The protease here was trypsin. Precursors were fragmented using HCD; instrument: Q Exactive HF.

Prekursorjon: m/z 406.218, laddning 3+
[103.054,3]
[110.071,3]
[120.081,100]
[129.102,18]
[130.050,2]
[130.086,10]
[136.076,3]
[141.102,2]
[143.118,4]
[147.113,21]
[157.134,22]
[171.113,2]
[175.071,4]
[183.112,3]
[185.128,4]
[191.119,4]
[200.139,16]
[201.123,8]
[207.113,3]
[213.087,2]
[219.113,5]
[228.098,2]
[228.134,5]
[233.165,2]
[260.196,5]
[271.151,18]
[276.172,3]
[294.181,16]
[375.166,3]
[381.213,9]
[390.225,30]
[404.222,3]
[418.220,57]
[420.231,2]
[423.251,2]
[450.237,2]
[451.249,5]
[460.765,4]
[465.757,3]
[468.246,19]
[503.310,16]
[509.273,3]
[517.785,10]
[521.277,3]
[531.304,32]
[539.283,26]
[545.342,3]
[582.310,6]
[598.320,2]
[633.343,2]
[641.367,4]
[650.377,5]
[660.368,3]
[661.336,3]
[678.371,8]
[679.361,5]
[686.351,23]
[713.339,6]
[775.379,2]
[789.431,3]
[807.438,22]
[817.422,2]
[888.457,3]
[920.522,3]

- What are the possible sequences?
  RNFLFASSFK, highly likely

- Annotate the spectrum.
  F immonium 120.081; b3+ 418.220; b4+ 531.304; a3+ 390.225; y5+ 539.283; y6+ 686.351; y1+ 147.113; y4+ 468.246; y1-H2O+ 129.102; b2+ 271.151; a4+ 503.310; y2+ 294.181; y1-NH3+ 130.086; y3+ 381.213; b5+ 678.371; a5+ 650.377; int FA 219.113; int SS 175.071; int FA-CO 191.119; b5-H2O+ 660.368; y5-H2O+ 521.277; y2-H2O+ 276.172; y4-H2O+ 450.237

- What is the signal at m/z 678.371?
  Ion b5+ is the peak at m/z 678.371: the first 5 residues (RNFLF), charge 1+.